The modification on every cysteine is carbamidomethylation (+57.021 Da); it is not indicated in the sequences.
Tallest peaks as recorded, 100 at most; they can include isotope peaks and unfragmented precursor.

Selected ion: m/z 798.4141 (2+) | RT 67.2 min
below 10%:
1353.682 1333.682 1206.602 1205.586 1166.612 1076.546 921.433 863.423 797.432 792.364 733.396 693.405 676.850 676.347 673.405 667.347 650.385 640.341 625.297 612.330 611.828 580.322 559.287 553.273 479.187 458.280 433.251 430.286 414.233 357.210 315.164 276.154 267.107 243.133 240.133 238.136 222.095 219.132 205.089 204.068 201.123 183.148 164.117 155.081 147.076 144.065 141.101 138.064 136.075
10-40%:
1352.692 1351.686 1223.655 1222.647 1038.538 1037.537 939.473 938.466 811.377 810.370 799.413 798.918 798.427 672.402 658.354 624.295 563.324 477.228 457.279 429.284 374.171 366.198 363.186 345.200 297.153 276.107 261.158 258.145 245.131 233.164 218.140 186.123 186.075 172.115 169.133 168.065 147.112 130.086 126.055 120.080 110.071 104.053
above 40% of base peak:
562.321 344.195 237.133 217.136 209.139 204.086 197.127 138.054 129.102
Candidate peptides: {"MLEGKVKWFNSEK": "99%"}
Modifications: none | Chemical formula: C73H114N18O20S | Calculated monoisotopic mass: 1594.8177 Da | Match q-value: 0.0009 | Source protein: Cold shock protein CspB (cspB, P32081) | Location: 1-13
Marked peaks:
a2: 217.14
y1-H2O: 129.10
b2: 245.13
y7: 938.47
y6: 810.37
y8: 1037.54
y5: 624.30
y1: 147.11
y6 isotope: 811.38
imm. M: 104.05
b6: 658.35
y11: 1351.69
y4: 477.23
y7 isotope: 939.47
y3: 363.19
y10: 1222.65
y8 isotope: 1038.54
y10 isotope: 1223.66
imm. F: 120.08
b3: 374.17
a2 isotope: 218.14
y1-NH3: 130.09
y11 isotope: 1352.69
EGK-H2O internal: 297.15
y2-H2O: 258.15
EGK internal: 315.16
y10^2: 611.83
y11^2: 676.35
EGKV internal: 414.23
b6-H2O: 640.34
y11-H2O: 1333.68
y7-NH3: 921.43
y5 isotope: 625.30
b5: 559.29
y2: 276.15
y10^2 isotope: 612.33
y11-H2O^2: 667.35
y11^2 isotope: 676.85
y6-H2O: 792.36

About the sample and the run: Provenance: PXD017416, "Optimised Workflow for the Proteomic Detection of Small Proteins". This one is from Bacillus subtilis subsp. subtilis str. 168. Conditions of this sample: strain: 168 trp+; material: cells (intracellular proteins); extract: Lys-C digest; method: Q Exactive, HCD. The technique used to fragment the peptides was HCD.